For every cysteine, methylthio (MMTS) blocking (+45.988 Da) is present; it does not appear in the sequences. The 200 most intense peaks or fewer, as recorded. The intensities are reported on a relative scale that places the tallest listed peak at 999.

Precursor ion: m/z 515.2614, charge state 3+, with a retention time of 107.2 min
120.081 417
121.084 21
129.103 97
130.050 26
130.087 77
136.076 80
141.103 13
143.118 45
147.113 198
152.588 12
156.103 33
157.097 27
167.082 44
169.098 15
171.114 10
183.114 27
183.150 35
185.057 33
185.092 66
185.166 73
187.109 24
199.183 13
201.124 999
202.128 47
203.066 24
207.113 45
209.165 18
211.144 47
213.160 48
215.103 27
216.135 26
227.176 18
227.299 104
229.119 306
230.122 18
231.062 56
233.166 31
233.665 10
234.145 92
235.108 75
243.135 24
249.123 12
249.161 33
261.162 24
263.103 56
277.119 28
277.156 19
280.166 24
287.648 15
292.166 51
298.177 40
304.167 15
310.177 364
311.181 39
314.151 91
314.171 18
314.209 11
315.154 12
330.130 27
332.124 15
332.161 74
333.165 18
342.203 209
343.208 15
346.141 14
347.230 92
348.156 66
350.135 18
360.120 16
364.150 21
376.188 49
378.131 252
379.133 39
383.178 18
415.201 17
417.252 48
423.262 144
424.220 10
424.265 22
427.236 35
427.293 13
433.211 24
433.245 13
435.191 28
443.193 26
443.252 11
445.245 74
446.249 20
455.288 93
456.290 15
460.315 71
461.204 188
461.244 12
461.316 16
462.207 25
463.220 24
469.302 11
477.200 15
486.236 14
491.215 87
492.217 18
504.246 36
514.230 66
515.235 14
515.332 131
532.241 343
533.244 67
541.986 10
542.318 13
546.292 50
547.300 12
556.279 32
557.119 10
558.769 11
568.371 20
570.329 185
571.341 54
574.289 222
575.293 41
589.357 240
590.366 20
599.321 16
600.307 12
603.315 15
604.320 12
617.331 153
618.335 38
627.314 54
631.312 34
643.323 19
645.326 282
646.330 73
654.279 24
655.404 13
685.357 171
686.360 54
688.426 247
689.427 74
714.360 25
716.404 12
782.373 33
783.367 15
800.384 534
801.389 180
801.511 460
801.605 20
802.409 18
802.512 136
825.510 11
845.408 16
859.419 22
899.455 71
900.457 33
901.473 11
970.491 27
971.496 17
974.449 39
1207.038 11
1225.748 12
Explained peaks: y1 (147.113); y2 (310.177); y3 (423.262); y4 (570.329); y5 (685.357); y6 (800.384); y7 (899.455); y8 (970.491); b2 (211.144); b3 (298.177); b4 (445.245); b5 (574.289); b6 (645.326); b8 (859.419); b9 (974.449); y1-H2O (129.103); y1-NH3 (130.087); y2-H2O (292.166); y4-NH3^2+ (277.156); y6-H2O (782.373); b3-H2O (280.166); b4-H2O (427.236); b5-H2O (556.279); b6-H2O (627.314); a2 (183.150); a4 (417.252); a5 (546.292); a6 (617.331); internal PSF-H2O (314.151); internal VDD (330.130); internal PSF (332.161); internal SFE-H2O (346.141); internal FEA (348.156); internal SFE (364.150); internal DFL (376.188); internal DDF (378.131); internal SFEA (435.191); internal PSFE (461.204); internal VDDF (477.200); internal DDFL (491.215); internal PSFEA (532.241); internal PSFEAV (631.312); F immonium (120.081); Y immonium (136.076); F immonium 13C (121.084); y2 13C (311.181); internal PSF-H2O 13C (315.154); internal PSF 13C (333.165); internal DDF 13C (379.133); y3 13C (424.265); b4 13C (446.249); internal PSFE 13C (462.207); internal DDFL 13C (492.217); internal PSFEA 13C (533.244); a5 13C (547.300); b5 13C (575.293); a6 13C (618.335); b6 13C (646.330); y5 13C (686.360); y6 13C (801.389); y7 13C (900.457); y8 13C (971.496)
Proposed peptides:
1. IPSFEAVDDFLYK, probability 99%
Modifications: none
Calculated monoisotopic mass: 1542.7606 Da
Precursor error: +1.1 ppm
Share of listed intensity explained: 52%
Bond coverage: 11 of 12
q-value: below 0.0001
Order taken from the database: I1-P2

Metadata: The sample comes from Arabidopsis thaliana. Sample conditions: strain: Col-0; material: seedlings, 7-day-old; extract: streptavidin pull-down of biotinylated proteins, on-bead trypsin digest. enzyme=trypsin. Fragmentation was carried out by HCD, with Orbitrap Exploris 480 as the instrument.